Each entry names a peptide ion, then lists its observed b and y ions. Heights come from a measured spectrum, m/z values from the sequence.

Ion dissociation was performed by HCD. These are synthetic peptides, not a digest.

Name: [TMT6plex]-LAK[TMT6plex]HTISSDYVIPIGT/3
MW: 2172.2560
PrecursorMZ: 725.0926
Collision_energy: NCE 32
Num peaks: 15
120.066 1 y1
177.087 1 y2
290.171 2 y3
343.254 1 b1
387.224 39 y4
454.808 2 b4^2
500.308 2 y5
505.332 3 b5^2
561.874 7 b6^2
605.390 3 b7^2
648.906 3 b8^2
706.419 46 b9^2
787.951 69 b10^2
837.485 100 b11^2
894.027 35 b12^2

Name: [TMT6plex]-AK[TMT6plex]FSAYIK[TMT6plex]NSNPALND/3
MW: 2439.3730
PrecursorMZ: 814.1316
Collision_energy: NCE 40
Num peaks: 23
134.045 3 y1
248.088 47 y2
301.207 27 b1
329.736 20 b2^2
361.172 10 y3
403.270 20 b3^2
446.786 53 b4^2
482.305 73 b5^2
529.262 13 y5
563.837 90 b6^2
620.379 33 b7^2
658.465 23 b2
799.008 33 b8^2
805.534 17 b3
856.029 47 b9^2
892.566 20 b4
899.545 20 b10^2
956.567 100 b11^2
963.603 27 b5
1005.093 10 b12^2
1040.612 7 b13^2
1126.666 33 b6
1239.750 23 b7

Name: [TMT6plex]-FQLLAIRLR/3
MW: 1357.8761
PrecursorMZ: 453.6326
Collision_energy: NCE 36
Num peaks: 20
175.119 44 y1
279.198 4 y4^2
288.203 13 y2
314.716 5 y5^2
371.258 5 y6^2
377.239 21 b1
427.800 6 y7^2
491.830 15 y8^2
505.297 100 b2
536.347 19 b7^2
557.388 6 y4
592.889 7 b8^2
618.381 64 b3
628.425 17 y5
731.465 15 b4
741.509 8 y6
802.502 10 b5
854.593 5 y7
915.586 4 b6
982.652 3 y8

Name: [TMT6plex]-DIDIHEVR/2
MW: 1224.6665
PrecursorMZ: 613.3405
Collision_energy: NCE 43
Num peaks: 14
175.119 58 y1
274.187 61 y2
345.197 37 b1
403.230 4 y3
412.229 5 b5^2
458.281 7 b2
476.750 3 b6^2
540.289 6 y4
573.308 100 b3
653.373 24 y5
686.392 33 b4
768.400 2 y6
823.451 5 b5
881.484 5 y7

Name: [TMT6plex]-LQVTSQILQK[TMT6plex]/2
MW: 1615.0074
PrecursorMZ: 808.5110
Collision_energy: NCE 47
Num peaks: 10
343.254 100 b1
376.276 38 y1
471.313 81 b2
504.334 15 y2
570.381 19 b3
617.418 11 y3
671.429 13 b4
730.502 5 y4
758.461 12 b5
886.520 8 b6

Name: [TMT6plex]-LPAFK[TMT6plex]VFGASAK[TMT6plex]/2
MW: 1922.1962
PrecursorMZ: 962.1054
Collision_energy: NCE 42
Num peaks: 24
343.254 100 b1
376.276 64 y1
440.307 14 b2
447.313 20 y2
511.344 30 b3
534.345 29 y3
605.382 13 y4
631.407 3 b7^2
633.403 5 y8^2
658.413 17 b4
659.918 3 b8^2
662.403 35 y5
706.937 7 y9^2
742.456 4 y10^2
790.982 28 y11^2
809.472 39 y6
908.540 21 y7
1015.670 26 b5
1114.739 8 b6
1261.807 6 b7
1265.798 6 y8
1318.829 5 b8
1389.866 4 b9
1580.956 11 y11

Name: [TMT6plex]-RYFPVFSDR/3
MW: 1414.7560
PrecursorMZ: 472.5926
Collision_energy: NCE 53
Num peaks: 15
175.119 100 y1
193.639 82 b1^2
275.171 11 b2^2
290.146 7 y2
348.705 13 b3^2
377.178 15 y3
386.271 23 b1
397.232 18 b4^2
446.766 2 b5^2
524.246 20 y4
549.335 6 b2
623.315 7 y5
696.403 3 b3
720.367 5 y6
793.456 1 b4

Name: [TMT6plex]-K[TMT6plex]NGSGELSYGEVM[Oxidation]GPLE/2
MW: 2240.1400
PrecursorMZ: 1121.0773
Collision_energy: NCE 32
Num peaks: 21
261.145 5 y2
358.197 30 y3
415.219 41 y4
562.254 23 y5
587.428 21 b1
616.356 13 b8^2
697.888 12 b9^2
701.471 7 b2
726.398 22 b10^2
790.920 100 b11^2
840.454 63 b12^2
913.972 36 b13^2
942.482 27 b14^2
1031.589 23 b6
1047.551 17 b16^2
1144.673 21 b7
1231.705 13 b8
1394.768 10 b9
1451.789 8 b10
1580.832 21 b11
1679.901 10 b12

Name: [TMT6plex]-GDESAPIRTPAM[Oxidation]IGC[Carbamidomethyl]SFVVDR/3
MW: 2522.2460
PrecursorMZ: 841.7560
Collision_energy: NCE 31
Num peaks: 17
175.119 100 y1
402.219 30 b2
528.288 30 b8^2
531.261 20 b3
578.812 10 b9^2
689.330 30 b5
899.467 10 b7
917.969 10 y16^2
939.435 20 y8
944.958 10 b16^2
997.003 20 y18^2
1018.493 20 b17^2
1052.519 10 y9
1061.525 20 y19^2
1068.027 20 b18^2
1175.074 60 b20^2
1367.645 10 y12